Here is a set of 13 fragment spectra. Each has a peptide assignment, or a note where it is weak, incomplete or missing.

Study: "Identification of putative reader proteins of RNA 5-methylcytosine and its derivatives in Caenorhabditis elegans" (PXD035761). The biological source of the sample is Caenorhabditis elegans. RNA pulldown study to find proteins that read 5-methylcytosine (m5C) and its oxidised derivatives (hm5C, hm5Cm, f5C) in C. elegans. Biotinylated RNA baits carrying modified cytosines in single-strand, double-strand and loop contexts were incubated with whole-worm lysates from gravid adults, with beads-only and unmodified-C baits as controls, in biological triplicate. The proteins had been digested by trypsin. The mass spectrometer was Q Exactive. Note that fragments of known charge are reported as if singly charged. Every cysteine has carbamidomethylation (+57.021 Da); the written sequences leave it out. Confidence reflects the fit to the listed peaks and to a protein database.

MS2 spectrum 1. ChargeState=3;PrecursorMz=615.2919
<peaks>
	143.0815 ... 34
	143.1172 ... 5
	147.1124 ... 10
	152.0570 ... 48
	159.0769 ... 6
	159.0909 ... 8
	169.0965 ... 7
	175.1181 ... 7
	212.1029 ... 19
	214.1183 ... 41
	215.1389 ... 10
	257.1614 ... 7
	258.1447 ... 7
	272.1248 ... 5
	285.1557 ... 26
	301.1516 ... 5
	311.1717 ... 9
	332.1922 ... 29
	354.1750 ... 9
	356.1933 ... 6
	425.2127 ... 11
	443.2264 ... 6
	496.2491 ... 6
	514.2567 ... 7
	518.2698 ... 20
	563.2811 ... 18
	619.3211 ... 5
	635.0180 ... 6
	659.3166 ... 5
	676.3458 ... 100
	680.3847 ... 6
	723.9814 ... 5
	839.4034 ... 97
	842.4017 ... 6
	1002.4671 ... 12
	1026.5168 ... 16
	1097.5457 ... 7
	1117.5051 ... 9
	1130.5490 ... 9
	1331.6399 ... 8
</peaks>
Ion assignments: 147.1124 -> y1 +K, 332.1922 -> y3 +GQ, 518.2698 -> y4 +W, 619.3211 -> y5 +T, 676.3458 -> y6 +G, 839.4034 -> y7 +Y, 1002.4671 -> y8 +Y, 1117.5051 -> y9 +D, 143.0815 -> b2 +AA, 214.1183 -> b3 +A, 285.1557 -> b4 +A, 356.1933 -> b5 +A, 443.2264 -> b6 +S, 514.2567 -> b7 +A, 842.4017 -> b10 +VND, 257.1614 -> y2-H2O, 258.1447 -> y2-NH3, 659.3166 -> y6-NH3, 425.2127 -> b6-H2O, 496.2491 -> b7-H2O, 159.0769 -> int(AS), 301.1516 -> int(AAAS), 159.0909 -> immonium W
Possible peptides:
1. AAAAASAVNDYYGTWGQK (0.99)
Modifications: none
Elemental formula: C82H118N22O27
Organism: Caenorhabditis elegans

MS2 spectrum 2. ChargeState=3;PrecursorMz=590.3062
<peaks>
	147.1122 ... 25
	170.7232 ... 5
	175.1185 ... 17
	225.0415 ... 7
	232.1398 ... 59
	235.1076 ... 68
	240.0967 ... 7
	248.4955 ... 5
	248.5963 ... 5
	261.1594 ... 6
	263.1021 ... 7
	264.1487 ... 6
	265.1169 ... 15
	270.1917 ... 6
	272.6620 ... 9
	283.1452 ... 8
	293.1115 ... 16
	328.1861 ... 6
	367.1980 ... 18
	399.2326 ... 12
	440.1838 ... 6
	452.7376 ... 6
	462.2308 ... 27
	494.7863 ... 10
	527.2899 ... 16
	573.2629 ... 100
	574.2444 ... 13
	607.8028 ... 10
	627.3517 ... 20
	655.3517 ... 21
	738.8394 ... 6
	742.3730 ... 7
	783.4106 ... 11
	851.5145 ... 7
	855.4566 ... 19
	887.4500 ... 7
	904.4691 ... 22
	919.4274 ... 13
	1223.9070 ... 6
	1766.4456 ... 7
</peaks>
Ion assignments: 147.1122 -> y1 +K, 367.1980 -> y3 +GY, 627.3517 -> y5 +FI, 742.3730 -> y6 +D, 855.4566 -> y7 +L, 270.1917 -> b2 +RL, 399.2326 -> b3 +E, 527.2899 -> b4 +Q, 264.1487 -> b4++, 655.3517 -> b5 +Q, 783.4106 -> b6 +Q
Possible peptides:
1. RLEQQQMLDFIGYK (0.99)
Modifications: none
Elemental formula: C79H125N21O23S
Organism: Caenorhabditis elegans

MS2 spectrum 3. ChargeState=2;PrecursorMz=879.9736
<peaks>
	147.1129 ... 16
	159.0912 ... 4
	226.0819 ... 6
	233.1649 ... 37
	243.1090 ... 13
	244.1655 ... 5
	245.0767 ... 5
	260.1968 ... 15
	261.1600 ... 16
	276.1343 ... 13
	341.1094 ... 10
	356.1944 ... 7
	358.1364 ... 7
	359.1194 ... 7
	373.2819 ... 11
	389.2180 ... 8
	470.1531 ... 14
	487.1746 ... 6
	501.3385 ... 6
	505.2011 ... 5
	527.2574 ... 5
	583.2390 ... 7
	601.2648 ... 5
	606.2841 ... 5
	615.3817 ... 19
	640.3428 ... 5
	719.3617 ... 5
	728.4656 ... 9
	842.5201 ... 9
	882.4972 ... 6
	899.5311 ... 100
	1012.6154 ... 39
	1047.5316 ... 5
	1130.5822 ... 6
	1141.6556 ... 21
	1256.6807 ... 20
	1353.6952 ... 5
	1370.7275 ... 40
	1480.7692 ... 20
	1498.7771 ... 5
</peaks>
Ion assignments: 147.1129 -> y1 +K, 260.1968 -> y2 +L, 373.2819 -> y3 +L, 501.3385 -> y4 +Q, 615.3817 -> y5 +N, 728.4656 -> y6 +L, 899.5311 -> y8 +GN, 1012.6154 -> y9 +I, 1141.6556 -> y10 +E, 1256.6807 -> y11 +D, 1370.7275 -> y12 +N, 1498.7771 -> y13 +Q, 261.1600 -> b2 +LF, 389.2180 -> b3 +Q, 882.4972 -> y8-NH3, 1353.6952 -> y12-NH3, 1480.7692 -> y13-H2O, 601.2648 -> b5-NH3, 233.1649 -> a2, 243.1090 -> int(QN), 245.0767 -> int(DE), 276.1343 -> int(FQ), 341.1094 -> int(NDE-H2O), 356.1944 -> int(LNQ), 358.1364 -> int(QND), 359.1194 -> int(NDE), 487.1746 -> int(QNDE), 505.2011 -> int(FQND)
Possible peptides:
1. LFQNDEIGNLNQLLK (0.99)
Modifications: none
Elemental formula: C78H127N21O25
Organism: Caenorhabditis elegans

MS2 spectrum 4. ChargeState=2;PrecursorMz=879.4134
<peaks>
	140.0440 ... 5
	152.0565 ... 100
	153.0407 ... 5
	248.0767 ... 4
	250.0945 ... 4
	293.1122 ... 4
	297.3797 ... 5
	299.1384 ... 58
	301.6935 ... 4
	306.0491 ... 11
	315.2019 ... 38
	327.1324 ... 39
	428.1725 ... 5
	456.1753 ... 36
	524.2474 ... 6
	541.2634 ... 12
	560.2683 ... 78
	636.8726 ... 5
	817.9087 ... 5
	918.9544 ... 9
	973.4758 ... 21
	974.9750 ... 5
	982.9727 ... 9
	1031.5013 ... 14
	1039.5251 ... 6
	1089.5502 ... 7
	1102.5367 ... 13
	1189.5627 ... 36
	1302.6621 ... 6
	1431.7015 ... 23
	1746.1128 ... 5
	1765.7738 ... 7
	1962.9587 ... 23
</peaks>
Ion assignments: 560.2683 -> y5, 1031.5013 -> y9, 1102.5367 -> y10 +A, 1189.5627 -> y11 +S, 1302.6621 -> y12 +L, 1431.7015 -> y13 +E, 327.1324 -> b2 +YY, 456.1753 -> b3 +E, 299.1384 -> a2, 293.1122 -> int(YE)
Possible peptides:
1. YYELSATEQLPNSDK (0.90)
Modifications: none
Elemental formula: C77H116N18O29
Organism: Caenorhabditis elegans

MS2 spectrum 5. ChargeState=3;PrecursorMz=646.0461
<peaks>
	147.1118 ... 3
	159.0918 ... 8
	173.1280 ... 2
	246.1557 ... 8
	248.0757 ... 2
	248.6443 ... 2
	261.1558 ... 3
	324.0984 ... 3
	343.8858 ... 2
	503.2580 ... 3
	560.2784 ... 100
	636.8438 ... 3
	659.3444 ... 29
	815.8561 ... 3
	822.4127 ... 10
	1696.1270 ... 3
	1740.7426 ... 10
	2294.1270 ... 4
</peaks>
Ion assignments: 147.1118 -> y1 +K, 261.1558 -> y2 +N, 560.2784 -> b5
Possible peptides:
1. VESLMALVFRRLIFNK (0.60)

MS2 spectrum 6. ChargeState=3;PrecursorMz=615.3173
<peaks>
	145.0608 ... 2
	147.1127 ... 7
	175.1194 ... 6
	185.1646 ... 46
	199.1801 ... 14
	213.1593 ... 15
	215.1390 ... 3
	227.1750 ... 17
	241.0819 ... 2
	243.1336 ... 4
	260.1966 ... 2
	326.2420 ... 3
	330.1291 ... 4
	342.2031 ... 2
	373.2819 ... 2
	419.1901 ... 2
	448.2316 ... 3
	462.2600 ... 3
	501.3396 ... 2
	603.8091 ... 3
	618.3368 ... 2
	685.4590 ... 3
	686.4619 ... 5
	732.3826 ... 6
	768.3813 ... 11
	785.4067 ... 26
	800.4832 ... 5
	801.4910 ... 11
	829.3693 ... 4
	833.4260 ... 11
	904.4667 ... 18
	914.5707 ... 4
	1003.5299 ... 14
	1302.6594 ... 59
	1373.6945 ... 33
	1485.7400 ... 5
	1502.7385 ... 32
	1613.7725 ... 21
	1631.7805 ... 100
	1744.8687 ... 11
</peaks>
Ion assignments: 175.1194 -> y1 +R, 462.2600 -> y3 +MR, 785.4067 -> y6 +PPE, 1302.6594 -> y11, 1373.6945 -> y12 +A, 1502.7385 -> y13 +E, 1631.7805 -> y14 +E, 1744.8687 -> y15 +I, 213.1593 -> b2 +VI, 342.2031 -> b3 +E, 768.3813 -> y6-NH3, 1613.7725 -> y14-H2O, 185.1646 -> a2, 215.1390 -> int(IE-CO), 243.1336 -> int(IE), 330.1291 -> int(EEA), 419.1901 -> int(PSSF)
Possible peptides:
1. VIEEAPSSFVPPEMRR (0.99)
Modifications: none
Elemental formula: C81H130N22O25S
Organism: Caenorhabditis elegans

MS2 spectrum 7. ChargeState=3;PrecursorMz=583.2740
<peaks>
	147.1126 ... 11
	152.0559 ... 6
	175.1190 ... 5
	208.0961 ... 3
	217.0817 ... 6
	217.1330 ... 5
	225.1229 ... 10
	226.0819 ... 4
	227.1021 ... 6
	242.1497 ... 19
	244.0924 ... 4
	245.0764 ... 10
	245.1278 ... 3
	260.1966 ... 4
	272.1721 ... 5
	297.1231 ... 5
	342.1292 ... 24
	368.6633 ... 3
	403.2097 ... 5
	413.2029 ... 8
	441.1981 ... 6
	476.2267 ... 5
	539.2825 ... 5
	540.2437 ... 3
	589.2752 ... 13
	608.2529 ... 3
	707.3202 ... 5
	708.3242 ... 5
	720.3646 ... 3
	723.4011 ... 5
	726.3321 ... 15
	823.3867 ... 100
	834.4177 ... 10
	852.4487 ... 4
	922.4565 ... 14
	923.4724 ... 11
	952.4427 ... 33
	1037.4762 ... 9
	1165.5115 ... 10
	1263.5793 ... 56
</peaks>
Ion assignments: 175.1190 -> y1 +R, 272.1721 -> y2 +P, 403.2097 -> y3 +M, 589.2752 -> y5 +GE, 726.3321 -> y6 +H, 823.3867 -> y7 +P, 922.4565 -> y8 +V, 1037.4762 -> y9 +D, 1263.5793 -> y11 +PE, 242.1497 -> b2 +LQ, 708.3242 -> y6-H2O, 225.1229 -> b2-NH3, 217.0817 -> int(ED-CO), 226.0819 -> int(EN-H2O), 227.1021 -> int(PE), 244.0924 -> int(EN), 245.0764 -> int(ED), 342.1292 -> int(PED), 441.1981 -> int(PEDV)
Possible peptides:
1. LQENPEDVPHGEMPR (0.99)
Modifications: none
Elemental formula: C73H114N22O26S
Organism: Caenorhabditis elegans

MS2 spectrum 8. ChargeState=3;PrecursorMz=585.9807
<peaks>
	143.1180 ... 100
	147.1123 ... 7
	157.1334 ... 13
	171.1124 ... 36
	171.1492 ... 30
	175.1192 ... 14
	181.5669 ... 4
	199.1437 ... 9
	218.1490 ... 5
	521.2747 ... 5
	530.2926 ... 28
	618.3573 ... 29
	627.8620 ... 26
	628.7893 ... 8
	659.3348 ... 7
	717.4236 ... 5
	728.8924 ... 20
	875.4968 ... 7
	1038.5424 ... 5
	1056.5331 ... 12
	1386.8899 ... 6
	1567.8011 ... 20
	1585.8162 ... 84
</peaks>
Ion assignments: 147.1123 -> y1 +K, 218.1490 -> y2 +A, 530.2926 -> y5 +PNT, 659.3348 -> y6 +E, 627.8620 -> y11++, 728.8924 -> y13++ +SD, 1585.8162 -> y14 +E, 171.1124 -> b2 +GL, 1567.8011 -> y14-H2O, 143.1180 -> a2
Possible peptides:
1. GLESDLRNLVEPNTAK (0.90)
Modifications: none
Elemental formula: C74H126N22O27
Organism: Caenorhabditis elegans

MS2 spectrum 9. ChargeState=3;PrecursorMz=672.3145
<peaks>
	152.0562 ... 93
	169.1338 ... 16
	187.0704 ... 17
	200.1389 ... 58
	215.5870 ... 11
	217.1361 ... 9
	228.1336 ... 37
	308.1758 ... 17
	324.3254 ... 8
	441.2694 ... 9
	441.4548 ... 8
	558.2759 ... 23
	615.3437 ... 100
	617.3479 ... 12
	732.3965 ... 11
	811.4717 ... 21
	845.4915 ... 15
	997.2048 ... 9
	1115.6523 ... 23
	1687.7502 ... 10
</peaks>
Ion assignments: 615.3437 -> y5, 308.1758 -> y5++, 811.4717 -> y7 +PV, 187.0704 -> b2 +GE
Possible peptides:
1. GEELMEDDAVDPVPEITR (0.60)

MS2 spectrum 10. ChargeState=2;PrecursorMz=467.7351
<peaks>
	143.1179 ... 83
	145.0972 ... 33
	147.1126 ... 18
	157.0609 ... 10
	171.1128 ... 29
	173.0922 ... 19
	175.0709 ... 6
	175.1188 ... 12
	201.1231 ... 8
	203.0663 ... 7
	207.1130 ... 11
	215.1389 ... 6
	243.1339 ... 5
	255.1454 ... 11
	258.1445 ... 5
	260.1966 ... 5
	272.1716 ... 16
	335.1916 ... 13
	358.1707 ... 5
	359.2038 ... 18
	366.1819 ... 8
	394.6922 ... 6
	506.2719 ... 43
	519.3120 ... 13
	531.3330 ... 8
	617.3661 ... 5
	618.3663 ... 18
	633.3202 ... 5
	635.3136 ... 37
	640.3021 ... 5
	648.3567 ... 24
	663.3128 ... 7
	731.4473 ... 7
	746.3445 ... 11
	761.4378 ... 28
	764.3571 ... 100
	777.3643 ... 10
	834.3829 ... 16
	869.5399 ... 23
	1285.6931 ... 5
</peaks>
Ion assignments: 175.1188 -> y1 +R, 272.1716 -> y2 +P, 359.2038 -> y3 +S, 506.2719 -> y4 +F, 635.3136 -> y5 +E, 764.3571 -> y6 +E, 171.1128 -> b2 +AV, 255.1454 -> y2-NH3, 746.3445 -> y6-H2O, 143.1179 -> a2
Possible peptides:
1. AVEEFSPR (0.99)
Modifications: none
Elemental formula: C41H63N11O14
Organism: Caenorhabditis elegans

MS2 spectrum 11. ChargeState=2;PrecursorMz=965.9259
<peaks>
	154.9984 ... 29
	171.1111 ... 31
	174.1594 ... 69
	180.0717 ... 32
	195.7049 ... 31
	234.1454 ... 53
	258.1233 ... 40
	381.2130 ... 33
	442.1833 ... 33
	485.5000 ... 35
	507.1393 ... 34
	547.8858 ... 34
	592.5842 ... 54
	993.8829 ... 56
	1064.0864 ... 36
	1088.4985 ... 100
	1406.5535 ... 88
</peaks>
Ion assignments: 234.1454 -> y2 +SK, 381.2130 -> y3 +F, 1088.4985 -> y9, 258.1233 -> b2 +WA
Possible peptides:
1. WAEDNNLSEQYAEFSK (0.90)
Modifications: none
Elemental formula: C85H119N21O31
Organism: Caenorhabditis elegans

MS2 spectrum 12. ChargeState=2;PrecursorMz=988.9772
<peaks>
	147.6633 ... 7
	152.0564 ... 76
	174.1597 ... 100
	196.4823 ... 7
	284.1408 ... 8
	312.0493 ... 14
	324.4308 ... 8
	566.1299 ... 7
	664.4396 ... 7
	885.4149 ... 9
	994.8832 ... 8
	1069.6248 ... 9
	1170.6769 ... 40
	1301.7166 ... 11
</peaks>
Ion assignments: 1069.6248 -> y9, 1170.6769 -> y10 +T, 1301.7166 -> y11 +M
Possible peptides:
1. SAEDDSAMTSEEPILLLR (0.60)

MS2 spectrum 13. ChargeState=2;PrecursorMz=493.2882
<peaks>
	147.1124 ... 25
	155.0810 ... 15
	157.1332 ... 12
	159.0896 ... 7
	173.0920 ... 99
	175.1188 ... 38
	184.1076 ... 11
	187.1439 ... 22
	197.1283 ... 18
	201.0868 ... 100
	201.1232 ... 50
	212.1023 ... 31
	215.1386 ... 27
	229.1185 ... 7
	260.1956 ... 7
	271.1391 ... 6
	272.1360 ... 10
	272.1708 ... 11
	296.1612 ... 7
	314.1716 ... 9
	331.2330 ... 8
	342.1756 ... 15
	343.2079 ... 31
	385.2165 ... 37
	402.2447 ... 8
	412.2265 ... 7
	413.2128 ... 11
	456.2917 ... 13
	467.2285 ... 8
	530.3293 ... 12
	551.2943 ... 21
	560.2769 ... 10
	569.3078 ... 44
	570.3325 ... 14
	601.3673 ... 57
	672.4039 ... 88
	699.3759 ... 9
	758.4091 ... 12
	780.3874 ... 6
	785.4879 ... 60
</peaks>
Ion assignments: 147.1124 -> y1 +K, 260.1956 -> y2 +I, 331.2330 -> y3 +A, 530.3293 -> y5 +AQ, 601.3673 -> y6 +A, 672.4039 -> y7 +A, 785.4879 -> y8 +L, 201.0868 -> b2 +AE, 314.1716 -> b3 +L, 296.1612 -> b3-H2O, 173.0920 -> a2, 271.1391 -> int(AAQ), 342.1756 -> int(AAAQ)
Possible peptides:
1. AELAAAQAIK (0.99)
Modifications: none
Elemental formula: C43H76N12O14
Organism: Caenorhabditis elegans